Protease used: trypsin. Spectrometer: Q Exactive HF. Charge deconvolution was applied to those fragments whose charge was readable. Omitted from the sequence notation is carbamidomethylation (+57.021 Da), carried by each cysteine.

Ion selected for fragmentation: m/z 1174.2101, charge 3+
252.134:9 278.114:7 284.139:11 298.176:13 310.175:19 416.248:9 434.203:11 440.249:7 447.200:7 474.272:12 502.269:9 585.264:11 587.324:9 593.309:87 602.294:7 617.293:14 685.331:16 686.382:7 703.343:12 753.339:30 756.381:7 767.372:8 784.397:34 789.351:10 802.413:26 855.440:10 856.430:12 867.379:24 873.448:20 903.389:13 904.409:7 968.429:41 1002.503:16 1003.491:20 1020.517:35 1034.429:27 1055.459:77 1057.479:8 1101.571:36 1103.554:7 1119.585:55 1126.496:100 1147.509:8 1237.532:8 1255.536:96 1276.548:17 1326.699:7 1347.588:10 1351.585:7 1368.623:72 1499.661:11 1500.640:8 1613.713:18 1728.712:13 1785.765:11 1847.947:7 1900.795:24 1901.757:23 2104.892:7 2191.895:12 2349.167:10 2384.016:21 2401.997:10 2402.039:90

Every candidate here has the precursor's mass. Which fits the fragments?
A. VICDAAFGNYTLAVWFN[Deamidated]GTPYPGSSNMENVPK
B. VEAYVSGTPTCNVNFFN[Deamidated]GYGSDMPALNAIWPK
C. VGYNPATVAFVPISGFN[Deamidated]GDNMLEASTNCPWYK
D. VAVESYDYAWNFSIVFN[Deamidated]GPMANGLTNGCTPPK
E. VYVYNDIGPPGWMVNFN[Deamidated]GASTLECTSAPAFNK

Final answer: C, VGYNPATVAFVPISGFN[Deamidated]GDNMLEASTNCPWYK.

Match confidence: very high
Labelled peaks: 310.175 y2, 593.309 y4, 753.339 y5, 867.379 y6, 968.429 y7, 1055.459 y8, 1126.496 y9, 1255.536 y10, 1368.623 y11, 1499.661 y12, 1613.713 y13, 1728.712 y14, 1785.765 y15, 1900.795 y16, 2104.892 y18, 2191.895 y19, 2402.039 y21, 434.203 b4, 602.294 b6, 703.343 b7, 802.413 b8, 873.448 b9, 1020.517 b10, 1119.585 b11, 1237.532 y10-H2O, 1351.585 y11-NH3, 2384.016 y21-H2O, 585.264 b6-NH3, 685.331 b7-H2O, 784.397 b8-H2O, 855.440 b9-H2O, 856.430 b9-NH3, 1002.503 b10-H2O, 1003.491 b10-NH3, 1101.571 b11-H2O, 278.114 internal-YN, 284.139 internal-PW, 298.176 internal-PIS, 440.249 internal-PATVA, 447.200 internal-PWY, 502.269 internal-PISGF, 617.293 internal-PISGFN[Deamidated]